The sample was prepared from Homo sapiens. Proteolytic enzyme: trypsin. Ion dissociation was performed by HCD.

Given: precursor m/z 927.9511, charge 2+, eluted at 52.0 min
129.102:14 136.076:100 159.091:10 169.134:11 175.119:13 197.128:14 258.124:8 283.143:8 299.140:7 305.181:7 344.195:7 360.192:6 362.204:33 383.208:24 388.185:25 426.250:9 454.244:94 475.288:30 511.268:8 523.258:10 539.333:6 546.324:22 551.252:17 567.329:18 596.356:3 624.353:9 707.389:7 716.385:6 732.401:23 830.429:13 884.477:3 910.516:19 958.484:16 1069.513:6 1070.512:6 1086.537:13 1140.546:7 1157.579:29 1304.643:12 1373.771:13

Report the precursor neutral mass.
1853.888 Da = 2 × (m/z − 1.00728).

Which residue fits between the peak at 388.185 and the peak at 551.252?
A gap of 163.067 fits tyrosine (Y), residue mass 163.063.

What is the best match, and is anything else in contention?
[Gln->pyro-Glu]-QLYYFAQQNSGHFLR
Estimated confidence: almost certain

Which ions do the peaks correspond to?
136.076: immonium Y, 1157.579: y10, 388.185: b3, 551.252: b4, 958.484: y8, 197.128: a2, 1086.537: y9, 175.119: y1, 830.429: y7, 1304.643: y11, 523.258: a4, 1140.546: y10-NH3, 1070.512: y9-NH3 13C, 360.192: a3, 1069.513: y9-NH3, 716.385: y6

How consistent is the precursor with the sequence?
Taking 927.9497 as the calculated m/z, the error equals +1.5 ppm.

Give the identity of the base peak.
You are looking at immonium Y at m/z 136.076, which corresponds to the immonium ion of tyrosine.

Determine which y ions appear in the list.
y1, y6, y7, y8, y9, y10 and y11.

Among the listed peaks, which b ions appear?
b3 and b4.